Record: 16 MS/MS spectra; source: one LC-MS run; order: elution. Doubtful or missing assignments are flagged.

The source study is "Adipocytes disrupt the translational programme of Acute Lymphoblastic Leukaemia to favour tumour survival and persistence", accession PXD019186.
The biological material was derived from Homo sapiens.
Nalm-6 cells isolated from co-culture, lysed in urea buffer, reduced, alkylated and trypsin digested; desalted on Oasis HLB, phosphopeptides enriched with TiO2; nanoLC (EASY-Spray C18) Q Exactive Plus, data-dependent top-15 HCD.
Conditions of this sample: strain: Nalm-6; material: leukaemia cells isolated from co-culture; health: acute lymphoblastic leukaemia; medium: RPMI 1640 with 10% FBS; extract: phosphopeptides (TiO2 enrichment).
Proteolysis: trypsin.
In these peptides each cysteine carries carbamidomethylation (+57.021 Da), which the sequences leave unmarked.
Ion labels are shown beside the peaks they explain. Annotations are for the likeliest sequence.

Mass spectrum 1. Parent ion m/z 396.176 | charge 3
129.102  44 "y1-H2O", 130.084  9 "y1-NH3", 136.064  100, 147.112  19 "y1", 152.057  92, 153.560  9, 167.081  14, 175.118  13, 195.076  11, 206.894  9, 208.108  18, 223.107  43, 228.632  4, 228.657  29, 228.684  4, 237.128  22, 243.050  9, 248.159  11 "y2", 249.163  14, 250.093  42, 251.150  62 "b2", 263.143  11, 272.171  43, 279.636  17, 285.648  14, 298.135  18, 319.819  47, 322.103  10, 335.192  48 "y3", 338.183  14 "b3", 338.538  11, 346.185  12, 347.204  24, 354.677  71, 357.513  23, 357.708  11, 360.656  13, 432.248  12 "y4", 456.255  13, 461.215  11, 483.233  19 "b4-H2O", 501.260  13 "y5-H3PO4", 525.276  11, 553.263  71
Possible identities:
1. LHSYSS[Phospho]PSTK | 75%
2. LHSYS[Phospho]SPSTK | 20%

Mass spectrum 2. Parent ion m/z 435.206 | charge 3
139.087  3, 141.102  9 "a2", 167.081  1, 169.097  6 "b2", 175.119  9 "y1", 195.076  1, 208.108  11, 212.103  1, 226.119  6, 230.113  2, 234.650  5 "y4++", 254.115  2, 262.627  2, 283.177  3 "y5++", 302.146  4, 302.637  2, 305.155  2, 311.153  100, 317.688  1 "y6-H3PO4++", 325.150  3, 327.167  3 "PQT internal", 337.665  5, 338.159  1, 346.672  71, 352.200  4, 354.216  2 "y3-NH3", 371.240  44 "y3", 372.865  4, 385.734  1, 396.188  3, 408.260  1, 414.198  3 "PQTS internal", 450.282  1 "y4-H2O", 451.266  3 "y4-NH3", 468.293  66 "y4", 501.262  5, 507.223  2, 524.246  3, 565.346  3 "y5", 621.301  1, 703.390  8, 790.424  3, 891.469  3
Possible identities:
1. APQTSSS[Phospho]PPPVR | 85%
2. APQTSS[Phospho]SPPPVR | 5%

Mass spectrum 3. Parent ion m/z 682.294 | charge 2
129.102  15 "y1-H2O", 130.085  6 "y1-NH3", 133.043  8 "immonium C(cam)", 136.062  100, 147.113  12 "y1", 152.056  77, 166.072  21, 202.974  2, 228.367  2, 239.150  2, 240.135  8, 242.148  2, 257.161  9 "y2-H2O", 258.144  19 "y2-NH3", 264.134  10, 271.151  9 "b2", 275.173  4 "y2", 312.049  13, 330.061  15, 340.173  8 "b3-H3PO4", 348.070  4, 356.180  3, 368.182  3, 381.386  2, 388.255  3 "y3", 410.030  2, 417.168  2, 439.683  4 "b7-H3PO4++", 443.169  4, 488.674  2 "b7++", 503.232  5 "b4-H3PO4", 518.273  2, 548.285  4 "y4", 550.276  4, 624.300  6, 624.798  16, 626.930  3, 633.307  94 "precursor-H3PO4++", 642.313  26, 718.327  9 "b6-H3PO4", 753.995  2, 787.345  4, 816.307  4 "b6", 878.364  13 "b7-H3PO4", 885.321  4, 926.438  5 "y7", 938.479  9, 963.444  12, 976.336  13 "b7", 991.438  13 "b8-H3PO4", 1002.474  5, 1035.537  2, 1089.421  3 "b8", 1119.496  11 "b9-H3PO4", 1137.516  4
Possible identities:
1. RNS[Phospho]YTNCLQK | 99%

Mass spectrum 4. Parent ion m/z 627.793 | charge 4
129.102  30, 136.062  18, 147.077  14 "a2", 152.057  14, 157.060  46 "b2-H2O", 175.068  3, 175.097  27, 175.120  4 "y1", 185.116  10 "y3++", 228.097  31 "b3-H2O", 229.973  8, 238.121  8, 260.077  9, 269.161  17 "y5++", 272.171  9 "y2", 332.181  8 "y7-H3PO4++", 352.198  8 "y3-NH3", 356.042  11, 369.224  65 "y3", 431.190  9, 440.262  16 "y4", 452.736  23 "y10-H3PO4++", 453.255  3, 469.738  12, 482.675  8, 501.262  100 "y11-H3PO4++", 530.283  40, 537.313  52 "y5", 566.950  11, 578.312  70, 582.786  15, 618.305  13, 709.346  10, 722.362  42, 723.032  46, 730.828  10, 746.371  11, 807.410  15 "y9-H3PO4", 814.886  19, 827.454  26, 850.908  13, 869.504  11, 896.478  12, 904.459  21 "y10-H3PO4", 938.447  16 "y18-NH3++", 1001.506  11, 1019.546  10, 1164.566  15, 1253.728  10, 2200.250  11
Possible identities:
1. SSAPADSERGPKPEPPGSGS[Phospho]PAPPR | 85%
2. something else | 15%

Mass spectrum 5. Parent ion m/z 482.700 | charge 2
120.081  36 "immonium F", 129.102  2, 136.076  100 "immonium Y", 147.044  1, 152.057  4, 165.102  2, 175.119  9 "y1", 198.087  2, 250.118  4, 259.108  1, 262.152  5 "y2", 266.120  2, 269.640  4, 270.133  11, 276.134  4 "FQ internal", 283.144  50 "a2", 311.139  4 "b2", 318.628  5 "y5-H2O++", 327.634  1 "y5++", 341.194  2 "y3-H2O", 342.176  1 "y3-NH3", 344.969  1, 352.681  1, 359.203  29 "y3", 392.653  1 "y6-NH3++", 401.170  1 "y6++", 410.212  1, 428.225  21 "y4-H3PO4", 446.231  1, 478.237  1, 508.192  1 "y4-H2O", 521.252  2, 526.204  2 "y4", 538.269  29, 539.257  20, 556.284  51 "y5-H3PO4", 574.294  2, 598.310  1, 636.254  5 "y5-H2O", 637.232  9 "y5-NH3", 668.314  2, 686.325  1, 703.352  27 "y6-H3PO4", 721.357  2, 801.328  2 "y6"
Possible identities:
1. YFQS[Phospho]PSR | 99%

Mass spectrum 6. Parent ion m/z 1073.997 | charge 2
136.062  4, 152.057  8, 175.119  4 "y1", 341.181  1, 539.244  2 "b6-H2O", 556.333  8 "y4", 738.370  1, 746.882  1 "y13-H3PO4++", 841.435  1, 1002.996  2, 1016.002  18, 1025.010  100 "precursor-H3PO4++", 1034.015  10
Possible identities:
1. [Gln->pyro-Glu]-QGSITSPQANEQSVT[Phospho]PQRR | 35%
2. [Gln->pyro-Glu]-QGSITSPQANEQS[Phospho]VTPQRR | 15%
3. [Gln->pyro-Glu]-QGSITS[Phospho]PQANEQSVTPQRR | 5%
4. something else | 45%

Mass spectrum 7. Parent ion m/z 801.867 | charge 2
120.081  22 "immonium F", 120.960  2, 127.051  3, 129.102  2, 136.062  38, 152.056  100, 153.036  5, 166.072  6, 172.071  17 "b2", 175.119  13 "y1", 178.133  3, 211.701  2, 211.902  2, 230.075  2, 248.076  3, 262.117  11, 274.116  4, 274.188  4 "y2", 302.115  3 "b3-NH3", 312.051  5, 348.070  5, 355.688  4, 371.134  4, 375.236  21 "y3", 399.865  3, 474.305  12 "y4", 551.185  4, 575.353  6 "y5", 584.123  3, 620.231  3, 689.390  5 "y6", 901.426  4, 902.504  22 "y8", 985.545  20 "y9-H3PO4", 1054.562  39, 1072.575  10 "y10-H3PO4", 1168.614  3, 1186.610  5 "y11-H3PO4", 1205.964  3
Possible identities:
1. GNFNST[Phospho]VNNTVTVR | 90%
2. GNFNS[Phospho]TVNNTVTVR | 5%

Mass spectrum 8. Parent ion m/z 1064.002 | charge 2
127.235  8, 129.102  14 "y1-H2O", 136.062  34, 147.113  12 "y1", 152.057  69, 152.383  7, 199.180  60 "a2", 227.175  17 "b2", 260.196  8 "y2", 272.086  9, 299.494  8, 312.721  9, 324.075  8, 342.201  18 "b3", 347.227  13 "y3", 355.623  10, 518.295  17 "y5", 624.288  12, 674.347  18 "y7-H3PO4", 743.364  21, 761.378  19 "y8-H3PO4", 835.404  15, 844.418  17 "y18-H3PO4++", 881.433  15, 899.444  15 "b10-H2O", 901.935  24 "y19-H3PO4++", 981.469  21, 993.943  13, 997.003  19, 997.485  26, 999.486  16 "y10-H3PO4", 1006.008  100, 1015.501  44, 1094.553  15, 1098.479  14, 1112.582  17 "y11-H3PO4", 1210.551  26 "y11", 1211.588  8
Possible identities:
1. LIDSSGSASVLTHSSS[Phospho]GNSLK | 60%
2. LIDSSGSASVLTHSS[Phospho]SGNSLK | 20%
3. LIDSSGSASVLTHS[Phospho]SSGNSLK | 15%

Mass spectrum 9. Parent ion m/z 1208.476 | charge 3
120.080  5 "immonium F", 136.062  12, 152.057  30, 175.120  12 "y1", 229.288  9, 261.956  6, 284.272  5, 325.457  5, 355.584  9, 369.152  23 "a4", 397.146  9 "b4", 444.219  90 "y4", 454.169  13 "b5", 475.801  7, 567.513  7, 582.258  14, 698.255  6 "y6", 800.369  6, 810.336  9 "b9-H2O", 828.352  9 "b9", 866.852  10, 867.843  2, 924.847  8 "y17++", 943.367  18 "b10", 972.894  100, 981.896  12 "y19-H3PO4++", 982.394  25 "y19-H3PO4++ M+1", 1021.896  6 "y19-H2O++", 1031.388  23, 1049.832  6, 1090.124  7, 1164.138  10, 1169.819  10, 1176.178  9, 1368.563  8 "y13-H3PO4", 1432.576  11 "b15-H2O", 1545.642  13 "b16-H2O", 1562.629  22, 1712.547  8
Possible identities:
1. DSGHGSTSVDSEGFSIPDTGSHCSSEYAASS[Phospho]PGDR | 80%
2. DSGHGSTSVDSEGFSIPDTGSHCSSEYAAS[Phospho]SPGDR | 10%
3. something else | 10%

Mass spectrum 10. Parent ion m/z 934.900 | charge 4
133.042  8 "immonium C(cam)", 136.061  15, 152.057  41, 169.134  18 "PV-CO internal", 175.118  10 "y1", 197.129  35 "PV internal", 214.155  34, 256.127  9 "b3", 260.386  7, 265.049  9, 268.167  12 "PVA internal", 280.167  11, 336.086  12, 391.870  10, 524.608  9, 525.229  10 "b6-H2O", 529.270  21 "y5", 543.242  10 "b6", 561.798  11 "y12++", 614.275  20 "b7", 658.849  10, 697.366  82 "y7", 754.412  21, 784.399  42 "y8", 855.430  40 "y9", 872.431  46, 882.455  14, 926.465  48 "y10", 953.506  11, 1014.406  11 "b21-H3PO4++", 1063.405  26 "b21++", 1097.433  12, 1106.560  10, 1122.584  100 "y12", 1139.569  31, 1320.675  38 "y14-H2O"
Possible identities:
1. SPASAEAPGDS[Phospho]GERSEGEAMEICSEPVAASPAPAGER | 40%
2. SPASAEAPGDSGERS[Phospho]EGEAMEICSEPVAASPAPAGER | 40%
3. SPASAEAPGDSGERSEGEAMEICS[Phospho]EPVAASPAPAGER | 5%

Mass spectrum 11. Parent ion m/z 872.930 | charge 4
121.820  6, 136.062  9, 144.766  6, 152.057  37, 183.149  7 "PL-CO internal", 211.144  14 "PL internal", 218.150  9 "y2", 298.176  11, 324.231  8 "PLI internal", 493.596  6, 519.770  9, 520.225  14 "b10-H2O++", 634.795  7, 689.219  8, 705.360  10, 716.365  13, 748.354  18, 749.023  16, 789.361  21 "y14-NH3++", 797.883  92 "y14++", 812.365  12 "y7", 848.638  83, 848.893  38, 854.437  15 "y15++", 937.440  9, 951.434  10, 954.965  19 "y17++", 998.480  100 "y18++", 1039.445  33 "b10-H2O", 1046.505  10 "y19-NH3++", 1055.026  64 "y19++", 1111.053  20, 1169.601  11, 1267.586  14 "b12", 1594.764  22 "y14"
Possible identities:
1. KLSNSSSSVS[Phospho]PLILSSNLPVNNKTEHNNNDAK | 25%
2. KLSNSSSS[Phospho]VSPLILSSNLPVNNKTEHNNNDAK | 15%
3. KLSNS[Phospho]SSSVSPLILSSNLPVNNKTEHNNNDAK | 15%
4. KLSNSS[Phospho]SSVSPLILSSNLPVNNKTEHNNNDAK | 10%
5. something else | 35%

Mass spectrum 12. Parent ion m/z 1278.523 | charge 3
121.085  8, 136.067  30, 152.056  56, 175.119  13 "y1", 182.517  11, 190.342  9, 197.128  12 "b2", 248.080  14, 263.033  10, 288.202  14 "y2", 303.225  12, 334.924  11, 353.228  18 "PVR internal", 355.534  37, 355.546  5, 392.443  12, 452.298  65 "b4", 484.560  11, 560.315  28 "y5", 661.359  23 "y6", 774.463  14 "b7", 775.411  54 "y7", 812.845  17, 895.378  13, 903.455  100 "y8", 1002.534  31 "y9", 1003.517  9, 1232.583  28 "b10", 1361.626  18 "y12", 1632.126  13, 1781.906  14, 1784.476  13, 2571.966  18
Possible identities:
1. VPVRPPQQYS[Phospho]DDEDDYEDDEEDDVQNTNSALR | 80%
2. VPVRPPQQYSDDEDDY[Phospho]EDDEEDDVQNTNSALR | 5%
3. something else | 15%

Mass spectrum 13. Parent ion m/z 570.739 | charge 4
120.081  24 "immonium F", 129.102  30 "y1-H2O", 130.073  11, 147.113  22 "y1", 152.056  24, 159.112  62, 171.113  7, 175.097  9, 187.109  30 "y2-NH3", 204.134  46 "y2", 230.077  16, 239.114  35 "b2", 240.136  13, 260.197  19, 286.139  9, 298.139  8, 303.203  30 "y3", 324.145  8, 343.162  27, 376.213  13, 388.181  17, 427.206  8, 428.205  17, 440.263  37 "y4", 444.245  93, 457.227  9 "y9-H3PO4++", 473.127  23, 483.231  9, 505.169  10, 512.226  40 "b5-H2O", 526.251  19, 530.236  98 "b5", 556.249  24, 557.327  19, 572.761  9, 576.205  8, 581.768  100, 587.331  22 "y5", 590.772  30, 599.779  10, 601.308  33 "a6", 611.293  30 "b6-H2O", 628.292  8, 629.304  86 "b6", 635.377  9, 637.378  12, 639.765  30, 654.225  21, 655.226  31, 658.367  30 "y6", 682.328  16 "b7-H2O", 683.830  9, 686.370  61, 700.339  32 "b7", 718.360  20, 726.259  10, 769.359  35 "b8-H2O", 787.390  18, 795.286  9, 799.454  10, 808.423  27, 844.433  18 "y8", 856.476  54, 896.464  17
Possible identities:
1. HTFSGVASVES[Phospho]SS[Phospho]GEAFHVGK | 30%
2. HTFSGVAS[Phospho]VESSS[Phospho]GEAFHVGK | 20%
3. HTFSGVASVESS[Phospho]S[Phospho]GEAFHVGK | 20%
4. HTFSGVAS[Phospho]VES[Phospho]SSGEAFHVGK | 15%
5. something else | 15%

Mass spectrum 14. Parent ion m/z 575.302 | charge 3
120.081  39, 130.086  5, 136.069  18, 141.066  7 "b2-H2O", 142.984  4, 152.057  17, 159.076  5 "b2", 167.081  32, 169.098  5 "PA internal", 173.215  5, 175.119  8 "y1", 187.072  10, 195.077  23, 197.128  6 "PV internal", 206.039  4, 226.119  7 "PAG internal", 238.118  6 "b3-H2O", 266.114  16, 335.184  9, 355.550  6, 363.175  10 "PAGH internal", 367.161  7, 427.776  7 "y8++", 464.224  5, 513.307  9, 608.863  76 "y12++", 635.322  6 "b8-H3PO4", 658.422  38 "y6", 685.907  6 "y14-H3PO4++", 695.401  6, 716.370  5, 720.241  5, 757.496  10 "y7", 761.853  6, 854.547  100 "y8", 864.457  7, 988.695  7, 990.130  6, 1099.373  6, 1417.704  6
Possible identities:
1. ASPAT[Phospho]PAGHPVSGLLLR | 90%
2. AS[Phospho]PATPAGHPVSGLLLR | 10%

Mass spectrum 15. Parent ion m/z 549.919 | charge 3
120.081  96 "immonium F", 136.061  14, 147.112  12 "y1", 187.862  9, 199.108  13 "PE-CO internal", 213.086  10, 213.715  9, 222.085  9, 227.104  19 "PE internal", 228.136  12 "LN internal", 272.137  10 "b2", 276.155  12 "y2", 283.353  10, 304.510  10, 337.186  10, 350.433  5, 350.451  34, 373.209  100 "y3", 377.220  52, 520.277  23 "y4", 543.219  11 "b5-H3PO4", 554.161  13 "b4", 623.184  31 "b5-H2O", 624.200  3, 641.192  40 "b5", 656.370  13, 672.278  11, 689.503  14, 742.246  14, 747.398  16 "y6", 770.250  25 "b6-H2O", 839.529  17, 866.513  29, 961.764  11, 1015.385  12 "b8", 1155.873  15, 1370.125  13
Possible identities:
1. RDS[Phospho]DSFLNIFPEK | 98%

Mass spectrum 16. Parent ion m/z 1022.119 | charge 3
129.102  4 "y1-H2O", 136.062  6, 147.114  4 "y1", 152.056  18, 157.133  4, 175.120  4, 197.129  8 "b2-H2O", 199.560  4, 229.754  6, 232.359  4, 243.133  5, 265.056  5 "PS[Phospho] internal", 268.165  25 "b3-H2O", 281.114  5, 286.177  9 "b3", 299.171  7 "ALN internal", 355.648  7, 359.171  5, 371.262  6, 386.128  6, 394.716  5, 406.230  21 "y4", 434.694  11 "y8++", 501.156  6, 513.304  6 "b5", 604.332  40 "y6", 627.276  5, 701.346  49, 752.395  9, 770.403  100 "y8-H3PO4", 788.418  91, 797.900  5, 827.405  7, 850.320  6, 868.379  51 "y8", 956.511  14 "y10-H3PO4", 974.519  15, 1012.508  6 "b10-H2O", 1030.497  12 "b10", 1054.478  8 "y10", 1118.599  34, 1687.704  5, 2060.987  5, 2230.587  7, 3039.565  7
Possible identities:
1. LTALNDSSLDLSMDSDNSMSVPS[Phospho]PTSATK | 75%
2. something else | 25%